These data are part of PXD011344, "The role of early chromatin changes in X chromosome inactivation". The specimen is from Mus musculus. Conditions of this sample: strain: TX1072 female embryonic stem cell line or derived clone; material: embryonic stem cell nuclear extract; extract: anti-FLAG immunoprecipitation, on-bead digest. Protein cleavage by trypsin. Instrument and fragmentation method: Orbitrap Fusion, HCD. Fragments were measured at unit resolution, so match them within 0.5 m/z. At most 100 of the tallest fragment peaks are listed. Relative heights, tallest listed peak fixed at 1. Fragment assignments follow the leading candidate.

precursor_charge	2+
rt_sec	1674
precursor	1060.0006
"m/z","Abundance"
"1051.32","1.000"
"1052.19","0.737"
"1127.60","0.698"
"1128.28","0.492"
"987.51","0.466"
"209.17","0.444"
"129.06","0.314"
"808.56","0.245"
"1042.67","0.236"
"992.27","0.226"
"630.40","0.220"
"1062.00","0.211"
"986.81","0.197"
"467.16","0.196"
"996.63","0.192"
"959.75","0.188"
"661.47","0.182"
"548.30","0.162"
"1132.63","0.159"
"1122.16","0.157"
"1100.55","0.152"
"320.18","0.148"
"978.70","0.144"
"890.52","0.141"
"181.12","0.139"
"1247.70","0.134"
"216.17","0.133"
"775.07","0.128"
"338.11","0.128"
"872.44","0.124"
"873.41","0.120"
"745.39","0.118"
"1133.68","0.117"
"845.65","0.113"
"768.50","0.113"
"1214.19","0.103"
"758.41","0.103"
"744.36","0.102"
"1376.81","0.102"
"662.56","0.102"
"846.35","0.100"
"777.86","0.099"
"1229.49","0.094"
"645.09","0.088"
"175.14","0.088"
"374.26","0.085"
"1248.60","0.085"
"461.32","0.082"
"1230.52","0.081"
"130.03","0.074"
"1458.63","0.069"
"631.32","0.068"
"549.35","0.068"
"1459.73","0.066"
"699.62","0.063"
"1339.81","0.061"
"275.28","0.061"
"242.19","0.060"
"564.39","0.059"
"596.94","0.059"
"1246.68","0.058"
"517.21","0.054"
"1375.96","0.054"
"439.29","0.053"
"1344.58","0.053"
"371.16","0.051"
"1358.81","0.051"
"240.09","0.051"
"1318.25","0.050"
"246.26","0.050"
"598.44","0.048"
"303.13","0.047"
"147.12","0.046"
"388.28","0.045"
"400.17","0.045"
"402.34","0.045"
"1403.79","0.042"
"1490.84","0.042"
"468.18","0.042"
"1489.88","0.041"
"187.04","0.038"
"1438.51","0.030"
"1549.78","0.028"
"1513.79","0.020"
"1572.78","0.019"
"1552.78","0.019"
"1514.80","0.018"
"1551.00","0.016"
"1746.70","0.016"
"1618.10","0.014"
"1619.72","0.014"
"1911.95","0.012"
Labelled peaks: y1 = 147.12, y2 = 246.26, y3 = 374.26, y4 = 461.32, y5 = 548.30, y6 = 661.47, y8 = 890.52, y10 = 1132.63, y11 = 1247.70, y12 = 1375.96, y13 = 1489.88, y13^2+ = 745.39, b2 = 209.17, b3 = 338.11, b4 = 467.16, b5 = 630.40, b6 = 744.36, b7 = 872.44, b8 = 987.51, b9 = 1100.55, b10 = 1229.49, b12 = 1458.63, y1-H2O = 129.06, y7-H2O = 758.41, y12-NH3 = 1358.81, b3-H2O = 320.18, a2 = 181.12, a4 = 439.29, precursor-H2O^2+ = 1051.32, b4 iso1 = 468.18, y5 iso1 = 549.35, b5 iso1 = 631.32, y6 iso1 = 662.56, y10 iso1 = 1133.68, b10 iso1 = 1230.52, y11 iso1 = 1248.60, b12 iso1 = 1459.73, y13 iso1 = 1490.84
First choice: HAEEYNQDLENDLSSKVK - high, 98%
Formula: C89H139N25O35
Calculated monoisotopic mass: 2117.9865 Da
Bond coverage: 15 of 17
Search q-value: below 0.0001